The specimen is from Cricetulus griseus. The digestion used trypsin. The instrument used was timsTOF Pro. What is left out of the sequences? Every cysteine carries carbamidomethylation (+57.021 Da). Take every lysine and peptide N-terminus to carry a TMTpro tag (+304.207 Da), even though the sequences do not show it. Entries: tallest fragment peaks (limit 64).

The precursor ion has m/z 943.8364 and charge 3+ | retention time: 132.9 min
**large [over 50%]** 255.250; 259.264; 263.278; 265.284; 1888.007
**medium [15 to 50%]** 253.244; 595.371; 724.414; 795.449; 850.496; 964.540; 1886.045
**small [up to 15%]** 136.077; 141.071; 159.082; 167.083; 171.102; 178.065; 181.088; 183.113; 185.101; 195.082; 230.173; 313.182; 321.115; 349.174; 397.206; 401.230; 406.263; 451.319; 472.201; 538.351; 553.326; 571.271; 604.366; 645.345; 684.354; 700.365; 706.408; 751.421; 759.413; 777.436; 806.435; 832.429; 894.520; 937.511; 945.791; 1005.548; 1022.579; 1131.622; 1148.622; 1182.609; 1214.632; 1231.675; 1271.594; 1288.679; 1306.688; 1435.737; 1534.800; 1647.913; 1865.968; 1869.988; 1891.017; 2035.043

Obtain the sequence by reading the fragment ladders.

Neutral mass 2828.487 Da (precursor m/z 943.8364, 3+).

y fragments, read from the C-terminus, starting with one water and one proton (19.018):
y1 451.319: +432.301 = K(+304.21)
y2 538.351: +87.032 = S
y3 595.371: +57.020 = G
y4 724.414: +129.043 = E
y5 795.449: +71.035 = A
y6 894.520: +99.071 = V
y7 1022.579: +128.059 = Q
y8 1182.609: +160.030 = C(+57.02)
y? 1865.968: +683.359 = a gap of unknown composition
Remainder from the last y ion to MH+: 963.53 = a gap of unknown composition

b series, read from the N-terminus, starting from a proton (1.007):
b1 406.263: +405.256 = T with the terminal +304.21
b2 553.326: +147.063 = F
b4 751.421: +198.095 = a gap consistent with P + T
b5 850.496: +99.075 = V
b6 964.540: +114.044 = N
b8 1148.622: +184.082 = a gap consistent with P + S
b10 1306.688: +158.066 = a gap consistent with A + S, or G + T
b11 1435.737: +129.049 = E
b12 1534.800: +99.063 = V
b? 2035.043: +500.243 = a gap of unknown composition

From b 1534.800, y 1182.609 and the neutral mass: 113.09 = L/I

That gives TF(198.095 Da)VN(184.082 Da)(158.066 Da)EVLCQVAEGSK; these steps do not settle the rest. Any L could be I.

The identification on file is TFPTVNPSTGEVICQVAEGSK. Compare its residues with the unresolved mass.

- PT: calculated 198.100, observed 198.095
- PS: calculated 184.085, observed 184.082
- TG: calculated 158.069, observed 158.066
Whole peptide: calculated 2828.488 Da, measured 2828.487.

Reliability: 0.99
Peak assignments: 964.54 b6; 795.45 y5; 595.37 y3; 850.50 b5; 724.41 y4; 1182.61 y8; 894.52 y6; 1534.80 b12; 1435.74 b11; 553.33 b2; 751.42 b4; 1288.68 b10-H2O; 472.20 int PSTGE; 451.32 y1; 1022.58 y7; 1148.62 b8; 706.41 y4-H2O; 1865.97 y15; 538.35 y2; 571.27 int PSTGEV; 1306.69 b10; 2035.04 b16; 777.44 y5-H2O; 832.43 y13-H2O^2+; 406.26 b1; 1005.55 y7-NH3